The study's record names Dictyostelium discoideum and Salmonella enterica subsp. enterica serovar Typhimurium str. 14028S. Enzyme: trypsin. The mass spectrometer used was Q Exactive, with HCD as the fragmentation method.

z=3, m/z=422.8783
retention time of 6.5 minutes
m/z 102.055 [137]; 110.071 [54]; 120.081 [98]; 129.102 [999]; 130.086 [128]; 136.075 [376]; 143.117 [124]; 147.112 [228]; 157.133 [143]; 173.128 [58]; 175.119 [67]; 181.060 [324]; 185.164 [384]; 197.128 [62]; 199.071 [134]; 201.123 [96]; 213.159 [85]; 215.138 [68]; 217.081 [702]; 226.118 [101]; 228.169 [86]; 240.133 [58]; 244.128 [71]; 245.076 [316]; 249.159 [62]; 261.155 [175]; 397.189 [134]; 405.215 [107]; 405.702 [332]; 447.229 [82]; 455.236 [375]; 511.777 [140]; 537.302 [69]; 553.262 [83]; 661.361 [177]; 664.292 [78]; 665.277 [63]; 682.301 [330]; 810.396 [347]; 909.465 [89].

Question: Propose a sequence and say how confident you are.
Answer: DEIVKEEYNK
Estimated confidence: 99%

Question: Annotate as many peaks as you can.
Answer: y1-H2O 129.102, a2 217.081, internal IV-CO 185.164, immonium Y 136.075, y7++ 455.236, y6 810.396, y6++ 405.702, y5 682.301, b2 245.076, y1 147.112, y2 261.155, y8++ 511.777, immonium E 102.055, y6-NH3++ 397.189, y1-NH3 130.086, y7 909.465, internal VK 228.169, internal IV 213.159, y4 553.262, y5-H2O 664.292, y2-NH3 244.128, y5-NH3 665.277

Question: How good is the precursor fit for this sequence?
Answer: The deviation from the calculated m/z of 422.8786 is -0.7 ppm.